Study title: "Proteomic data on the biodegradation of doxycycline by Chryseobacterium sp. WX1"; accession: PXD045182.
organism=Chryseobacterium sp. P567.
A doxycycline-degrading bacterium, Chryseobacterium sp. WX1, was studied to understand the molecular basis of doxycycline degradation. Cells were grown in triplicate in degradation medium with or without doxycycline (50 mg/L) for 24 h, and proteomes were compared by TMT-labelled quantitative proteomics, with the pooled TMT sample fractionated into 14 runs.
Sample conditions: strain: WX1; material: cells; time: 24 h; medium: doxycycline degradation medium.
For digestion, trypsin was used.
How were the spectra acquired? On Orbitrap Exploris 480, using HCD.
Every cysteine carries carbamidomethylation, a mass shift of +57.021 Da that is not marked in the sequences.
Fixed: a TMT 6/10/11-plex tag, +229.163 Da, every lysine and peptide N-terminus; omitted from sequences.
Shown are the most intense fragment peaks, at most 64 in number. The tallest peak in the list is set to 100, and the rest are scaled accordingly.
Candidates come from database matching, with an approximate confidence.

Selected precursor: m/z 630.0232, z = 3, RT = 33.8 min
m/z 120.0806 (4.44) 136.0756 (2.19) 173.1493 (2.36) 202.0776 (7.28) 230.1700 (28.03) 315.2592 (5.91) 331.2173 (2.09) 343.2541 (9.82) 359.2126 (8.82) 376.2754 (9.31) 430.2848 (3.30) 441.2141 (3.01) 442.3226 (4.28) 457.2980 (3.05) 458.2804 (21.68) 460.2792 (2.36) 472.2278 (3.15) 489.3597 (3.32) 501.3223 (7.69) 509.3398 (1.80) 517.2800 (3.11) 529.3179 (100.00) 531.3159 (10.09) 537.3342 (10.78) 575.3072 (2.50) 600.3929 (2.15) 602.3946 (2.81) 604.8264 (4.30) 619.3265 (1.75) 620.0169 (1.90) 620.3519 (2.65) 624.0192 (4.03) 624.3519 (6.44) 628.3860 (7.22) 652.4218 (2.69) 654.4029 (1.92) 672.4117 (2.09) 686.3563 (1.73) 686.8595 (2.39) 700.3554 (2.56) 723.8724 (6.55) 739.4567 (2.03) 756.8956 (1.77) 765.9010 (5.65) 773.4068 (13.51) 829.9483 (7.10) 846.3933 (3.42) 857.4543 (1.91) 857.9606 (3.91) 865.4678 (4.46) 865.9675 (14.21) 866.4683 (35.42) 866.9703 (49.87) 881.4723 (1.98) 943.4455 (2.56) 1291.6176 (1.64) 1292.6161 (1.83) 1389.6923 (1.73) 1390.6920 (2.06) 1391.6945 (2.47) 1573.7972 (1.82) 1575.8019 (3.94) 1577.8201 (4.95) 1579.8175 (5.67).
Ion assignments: none made
Call: no confident match
Neutral mass: 1887.048 Da